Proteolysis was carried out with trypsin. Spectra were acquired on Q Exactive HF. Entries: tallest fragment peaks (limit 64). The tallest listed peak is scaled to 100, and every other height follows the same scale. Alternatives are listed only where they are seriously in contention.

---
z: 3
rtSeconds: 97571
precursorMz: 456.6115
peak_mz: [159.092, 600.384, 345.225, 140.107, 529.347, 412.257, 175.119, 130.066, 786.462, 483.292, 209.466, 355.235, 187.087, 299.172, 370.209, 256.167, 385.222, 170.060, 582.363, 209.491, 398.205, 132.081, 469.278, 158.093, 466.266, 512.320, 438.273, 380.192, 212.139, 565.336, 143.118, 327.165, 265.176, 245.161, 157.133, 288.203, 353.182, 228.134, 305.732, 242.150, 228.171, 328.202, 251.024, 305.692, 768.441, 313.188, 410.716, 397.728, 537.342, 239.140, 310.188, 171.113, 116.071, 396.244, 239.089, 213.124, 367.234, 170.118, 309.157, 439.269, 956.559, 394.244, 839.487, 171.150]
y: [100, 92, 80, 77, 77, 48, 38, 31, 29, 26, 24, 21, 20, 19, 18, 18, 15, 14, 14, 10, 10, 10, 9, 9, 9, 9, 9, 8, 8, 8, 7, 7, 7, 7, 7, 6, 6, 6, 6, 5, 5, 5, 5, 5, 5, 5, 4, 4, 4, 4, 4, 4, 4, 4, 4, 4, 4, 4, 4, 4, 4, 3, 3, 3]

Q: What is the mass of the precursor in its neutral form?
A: Take the m/z, subtract 1.00728, multiply what remains by 3, and you get 1366.813 Da.

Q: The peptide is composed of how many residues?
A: The peptide is 11 residues long.

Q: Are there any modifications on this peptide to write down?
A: Yes. To report: propionylation on K3 and propionylation on K8.

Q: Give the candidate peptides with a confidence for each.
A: {"LNK[Propionyl]AVWAK[Propionyl]GIR": "90%"}

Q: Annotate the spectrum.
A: 159.092 Imm-W; 600.384 y5; 345.225 y3; 529.347 y4; 412.257 b3; 175.119 y1; 786.462 y6; 483.292 b4; 355.235 internal K[Propionyl]AV; 299.172 internal NK[Propionyl]; 370.209 internal NK[Propionyl]A; 256.167 internal K[Propionyl]A; 385.222 y6-NH3++; 582.363 b5; 469.278 internal NK[Propionyl]AV; 158.093 y1-NH3; 466.266 b4-NH3; 512.320 y4-NH3; 565.336 b5-NH3; 143.118 internal AV-CO; 265.176 y4++; 288.203 y2; 228.134 b2; 242.150 b4++; 228.171 internal K[Propionyl]A-CO; 328.202 y3-NH3; 768.441 b6; 313.188 internal AK[Propionyl]G; 171.113 internal AV; 956.559 y8; 394.244 b3-H2O; 839.487 b7

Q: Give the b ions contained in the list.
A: b2, b3, b4, b5, b6 and b7.

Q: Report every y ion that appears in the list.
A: y1, y2, y3, y4, y5, y6 and y8.